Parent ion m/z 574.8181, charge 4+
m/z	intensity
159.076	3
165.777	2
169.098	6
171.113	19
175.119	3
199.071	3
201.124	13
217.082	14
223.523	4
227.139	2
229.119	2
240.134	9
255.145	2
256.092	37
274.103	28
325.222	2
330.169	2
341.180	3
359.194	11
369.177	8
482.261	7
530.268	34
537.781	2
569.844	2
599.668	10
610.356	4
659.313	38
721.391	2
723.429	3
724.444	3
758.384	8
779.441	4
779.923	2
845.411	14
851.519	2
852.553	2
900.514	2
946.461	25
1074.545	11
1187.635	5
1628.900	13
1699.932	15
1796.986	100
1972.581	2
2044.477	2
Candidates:
#1 LGTDLPAALEKLKTSVEGNSPR, probability 99%
Modified residues: none; Molecular formula: C99H170N28O34; Mass error: -0.1 ppm; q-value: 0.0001; From protein: Uncharacterized protein (NVIE_014250, A0A060HK41); Taxon: Nitrososphaera viennensis; Neutral mass: 2295.243 Da; Residues whose order the peaks leave open: L1-G2, T3-L5, E10-K11, G18-P21
Ions assigned:
159.076	3	GT internal
165.777	2	n/a
169.098	6	PA internal
171.113	19	b2
175.119	3	y1
199.071	3	TD-H2O internal
201.124	13	DL-CO internal
217.082	14	TD internal
223.523	4	n/a
227.139	2	n/a
229.119	2	DL internal
240.134	9	PAA internal
255.145	2	y2-NH3
256.092	37	GTD-H2O internal
274.103	28	GTD internal
325.222	2	n/a
330.169	2	n/a
341.180	3	n/a
359.194	11	n/a
369.177	8	b4-H2O
482.261	7	y13+++
530.268	34	y5
537.781	2	y10++
569.844	2	n/a
599.668	10	y17+++
610.356	4	PAALEK internal
659.313	38	y6
721.391	2	b8-H2O
723.429	3	n/a
724.444	3	n/a
758.384	8	y7
779.441	4	y14++
779.923	2	n/a
845.411	14	y8
851.519	2	n/a
852.553	2	n/a
900.514	2	n/a
946.461	25	y9
1074.545	11	y10
1187.635	5	y11
1628.900	13	y15
1699.932	15	y16
1796.986	100	y17
1972.581	2	n/a
2044.477	2	n/a

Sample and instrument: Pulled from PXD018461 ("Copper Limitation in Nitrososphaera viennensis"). Sample organism: Nitrososphaera viennensis EN76. Experimental condition: strain: EN76; material: cells; treatment: copper limitation (TETA chelator); time: 13 days; extract: TRIzol protein extract. Digestion protease: trypsin. Run on Q Exactive Plus. Fragments with a clear isotope pattern were recalculated as singly charged ions.